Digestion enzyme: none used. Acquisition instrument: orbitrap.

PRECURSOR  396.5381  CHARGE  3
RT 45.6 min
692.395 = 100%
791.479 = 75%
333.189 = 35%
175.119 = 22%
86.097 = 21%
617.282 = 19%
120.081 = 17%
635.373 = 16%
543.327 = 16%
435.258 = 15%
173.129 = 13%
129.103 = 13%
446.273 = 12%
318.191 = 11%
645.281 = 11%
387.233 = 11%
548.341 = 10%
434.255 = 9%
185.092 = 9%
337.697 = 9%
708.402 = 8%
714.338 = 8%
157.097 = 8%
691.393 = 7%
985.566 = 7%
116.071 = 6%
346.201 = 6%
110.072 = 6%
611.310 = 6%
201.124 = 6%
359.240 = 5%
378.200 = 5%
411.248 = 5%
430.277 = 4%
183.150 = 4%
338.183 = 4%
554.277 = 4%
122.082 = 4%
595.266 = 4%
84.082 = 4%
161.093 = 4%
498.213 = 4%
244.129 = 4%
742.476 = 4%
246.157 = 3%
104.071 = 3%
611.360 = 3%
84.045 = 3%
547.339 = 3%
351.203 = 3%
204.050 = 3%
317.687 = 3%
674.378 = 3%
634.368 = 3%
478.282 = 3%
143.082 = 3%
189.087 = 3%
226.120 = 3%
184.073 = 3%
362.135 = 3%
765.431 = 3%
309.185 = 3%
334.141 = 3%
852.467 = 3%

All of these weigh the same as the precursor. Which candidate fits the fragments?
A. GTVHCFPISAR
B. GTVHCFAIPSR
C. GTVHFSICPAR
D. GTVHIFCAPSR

Option A.

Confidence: confident
Fragment assignments:
175.119	y1
246.157	y2
333.189	y3
446.273	y4
543.327	y5
498.213	b5
645.281	b6
338.183	internal TVH
86.097	imm. L/I
110.072	imm. H
120.081	imm. F